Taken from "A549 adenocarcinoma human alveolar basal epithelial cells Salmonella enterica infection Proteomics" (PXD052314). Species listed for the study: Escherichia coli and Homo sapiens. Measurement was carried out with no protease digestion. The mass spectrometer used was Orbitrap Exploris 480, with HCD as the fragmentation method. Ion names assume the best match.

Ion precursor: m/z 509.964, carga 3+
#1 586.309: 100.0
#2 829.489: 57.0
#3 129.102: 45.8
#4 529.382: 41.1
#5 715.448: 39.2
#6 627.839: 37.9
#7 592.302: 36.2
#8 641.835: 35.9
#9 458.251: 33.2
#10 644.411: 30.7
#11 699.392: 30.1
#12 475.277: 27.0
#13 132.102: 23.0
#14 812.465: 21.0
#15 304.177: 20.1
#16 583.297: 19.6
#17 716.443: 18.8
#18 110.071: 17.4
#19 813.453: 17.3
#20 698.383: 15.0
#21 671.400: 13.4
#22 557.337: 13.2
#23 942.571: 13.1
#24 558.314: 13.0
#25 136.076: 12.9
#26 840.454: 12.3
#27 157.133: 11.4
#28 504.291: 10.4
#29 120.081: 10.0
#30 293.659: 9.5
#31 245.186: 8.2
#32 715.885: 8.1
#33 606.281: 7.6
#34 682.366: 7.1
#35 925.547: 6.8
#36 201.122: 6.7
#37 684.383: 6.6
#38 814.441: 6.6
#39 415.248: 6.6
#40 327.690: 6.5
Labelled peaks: 120.081: imm F, 132.102: y1, 293.659: b5^2, 304.177: b2, 415.248: y7^2, 458.251: b4, 504.291: precursor-NH3^3, 529.382: y4, 558.314: a5, 586.309: b5, 644.411: y5, 671.400: a6, 682.366: b6-NH3, 699.392: b6, 715.448: y6, 812.465: y7-NH3, 829.489: y7, 925.547: y8-NH3, 942.571: y8
Best match: RFPGQLNADLRKL
Probability correct: 0.99
Modifications: none | Share of listed intensity explained: 57% | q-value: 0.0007 | Precursor neutral mass: 1526.870 Da | Order not shown by the fragments: R1-F2, P3-G4, L10-K12